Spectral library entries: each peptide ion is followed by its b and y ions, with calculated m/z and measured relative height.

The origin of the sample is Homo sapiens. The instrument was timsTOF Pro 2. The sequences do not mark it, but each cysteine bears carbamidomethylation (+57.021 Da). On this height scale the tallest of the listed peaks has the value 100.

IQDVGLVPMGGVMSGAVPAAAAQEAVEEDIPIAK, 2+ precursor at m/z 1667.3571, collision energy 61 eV
428.2867 82 y4
541.3708 56 y5
626.3508 62 b6
725.4192 97 b7
785.4404 100 y7
914.4829 30 y8
1010.5339 34 b10
1013.5513 50 y9
1067.5554 31 b11
1084.5885 51 y10
1213.6311 72 y11
1297.6643 8 b13
1412.7268 8 y13

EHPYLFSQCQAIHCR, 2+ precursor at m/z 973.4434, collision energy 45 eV
267.1088 73 b2
335.1496 7 y2
364.1616 33 b3
472.2085 100 y3
527.2249 47 b4
585.2926 57 y4
640.3090 36 b5
656.3297 56 y5
784.3882 33 y6
787.3774 59 b6
944.4189 45 y7
1002.4680 7 b8
1072.4775 23 y8
1159.5095 42 y9
1306.5779 59 y10
1361.5944 7 b11
1419.6620 27 y11
1582.7253 27 y12
1679.7781 61 y13

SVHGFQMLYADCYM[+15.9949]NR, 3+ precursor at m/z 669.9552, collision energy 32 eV
289.1619 38 y2
324.1666 60 b3
328.6612 52 b6^2
380.1493 47 y5^2
394.1814 45 b7^2
436.1973 34 y3
437.6628 36 y6^2
450.7234 37 b8^2
473.1813 42 y7^2
528.2565 25 b5
532.2551 33 b9^2
554.7130 33 y8^2
567.7737 46 b10^2
599.2606 33 y4
611.2550 32 y9^2
625.2872 59 b11^2
656.3151 84 b6
759.2913 72 y5
787.3556 100 b7
874.3182 43 y6
900.4396 68 b8
945.3553 94 y7
1063.5029 17 b9
1108.4187 57 y8
1134.5400 27 b10
1221.5027 25 y9
1409.5977 20 b12

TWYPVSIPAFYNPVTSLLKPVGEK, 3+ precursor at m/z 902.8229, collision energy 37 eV
138.5813 5 y2^2
288.1343 35 b2
451.1976 100 b3
529.2980 39 y5
548.2504 47 b4
634.3846 33 y12^2
647.3188 11 b5
734.3508 39 b6
770.4771 27 y7
847.4349 54 b7
930.5169 40 y17^2
987.0590 38 y18^2
1030.5750 98 y19^2
1071.6409 27 y10
1080.1091 51 y20^2
1128.6355 75 y21^2
1210.1672 28 y22^2
1267.7620 17 y12
1303.2069 19 y23^2
1381.8049 6 y13
1691.9366 30 y15